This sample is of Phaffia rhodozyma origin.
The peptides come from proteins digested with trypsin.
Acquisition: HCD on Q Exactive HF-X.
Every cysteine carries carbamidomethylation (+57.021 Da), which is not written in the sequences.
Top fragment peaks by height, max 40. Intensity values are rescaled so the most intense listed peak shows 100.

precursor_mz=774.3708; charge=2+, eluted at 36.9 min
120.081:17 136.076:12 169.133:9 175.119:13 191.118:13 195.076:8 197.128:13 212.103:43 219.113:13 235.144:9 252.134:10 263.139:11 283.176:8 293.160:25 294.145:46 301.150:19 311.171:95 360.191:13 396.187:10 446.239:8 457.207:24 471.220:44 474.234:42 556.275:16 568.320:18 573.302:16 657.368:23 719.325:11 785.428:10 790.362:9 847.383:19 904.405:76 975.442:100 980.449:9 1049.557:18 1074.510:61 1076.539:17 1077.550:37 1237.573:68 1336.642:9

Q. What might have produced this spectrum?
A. NPVYVAGGAAQNACR (confidence 99%)

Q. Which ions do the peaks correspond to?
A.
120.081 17 ?
136.076 12 Y immonium
169.133 9 int(PV-CO)
175.119 13 y1
191.118 13 ?
195.076 8 b2-NH3
197.128 13 int(PV)
212.103 43 b2
219.113 13 ?
235.144 9 int(VY-CO)
252.134 10 ?
263.139 11 int(VY)
283.176 8 a3
293.160 25 b3-H2O
294.145 46 b3-NH3
301.150 19 ?
311.171 95 b3
360.191 13 int(PVY)
396.187 10 ?
446.239 8 a4
457.207 24 b4-NH3
471.220 44 ?
474.234 42 b4
556.275 16 b5-NH3
568.320 18 ?
573.302 16 b5
657.368 23 ?
719.325 11 y6
785.428 10 ?
790.362 9 y7
847.383 19 y8
904.405 76 y9
975.442 100 y10
980.449 9 ?
1049.557 18 ?
1074.510 61 y11
1076.539 17 ?
1077.550 37 ?
1237.573 68 y12
1336.642 9 y13